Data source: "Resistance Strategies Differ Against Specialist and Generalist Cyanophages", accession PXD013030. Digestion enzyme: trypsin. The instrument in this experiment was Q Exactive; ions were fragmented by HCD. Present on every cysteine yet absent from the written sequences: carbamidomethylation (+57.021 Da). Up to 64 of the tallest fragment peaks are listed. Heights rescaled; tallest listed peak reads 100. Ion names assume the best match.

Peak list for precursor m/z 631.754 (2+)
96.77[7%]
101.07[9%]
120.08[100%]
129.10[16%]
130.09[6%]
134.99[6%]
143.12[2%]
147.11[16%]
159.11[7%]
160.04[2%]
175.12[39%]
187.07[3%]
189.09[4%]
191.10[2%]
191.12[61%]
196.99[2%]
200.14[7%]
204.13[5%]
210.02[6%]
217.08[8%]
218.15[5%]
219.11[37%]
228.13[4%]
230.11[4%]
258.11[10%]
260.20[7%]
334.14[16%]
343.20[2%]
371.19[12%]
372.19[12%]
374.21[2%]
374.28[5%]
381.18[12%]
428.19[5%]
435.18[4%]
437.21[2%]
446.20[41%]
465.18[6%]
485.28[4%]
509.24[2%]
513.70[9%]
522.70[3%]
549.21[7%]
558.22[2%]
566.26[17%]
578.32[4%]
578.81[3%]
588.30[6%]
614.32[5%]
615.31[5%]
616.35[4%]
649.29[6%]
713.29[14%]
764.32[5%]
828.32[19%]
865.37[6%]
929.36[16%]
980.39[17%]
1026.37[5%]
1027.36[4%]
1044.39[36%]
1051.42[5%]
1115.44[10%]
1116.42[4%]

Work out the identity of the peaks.
y1 +K (147.11), y2 +A (218.15), y3 +M(diox) (381.18), y4 +Q (509.24), y5 +G (566.26), y6 +M(ox) (713.29), y7 +D (828.32), y8 +T (929.36), y8^2 (465.18), y9 +D (1044.39), y9^2 (522.70), y10 +A (1115.44), y10^2 (558.22), b2 +FA (219.11), b3 +D (334.14), b4 +T (435.18), y1-H2O (129.10), y1-NH3 (130.09), y2-H2O (200.14), y6-CH4SO (649.29), y7-CH4SO (764.32), y9-CH4SO (980.39), y9-H2O (1026.37), y9-H2O^2 (513.70), y10-CH4SO (1051.42), y10-H2O^2 (549.21), b9-H2O (1027.36), a2 (191.12), int. AD (187.07), int. DT-CO (189.09), int. DT (217.08), imm(Q) (101.07), imm(F) (120.08)

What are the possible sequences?
FADTDM(ox)GQM(diox)AK (confidence 0.90)

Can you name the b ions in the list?
b2, b3 and b4.

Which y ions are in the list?
y1, y2, y3, y4, y5, y6, y7, y8, y9 and y10.

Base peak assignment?
That's imm(F) at m/z 120.08, in other words the immonium ion of phenylalanine.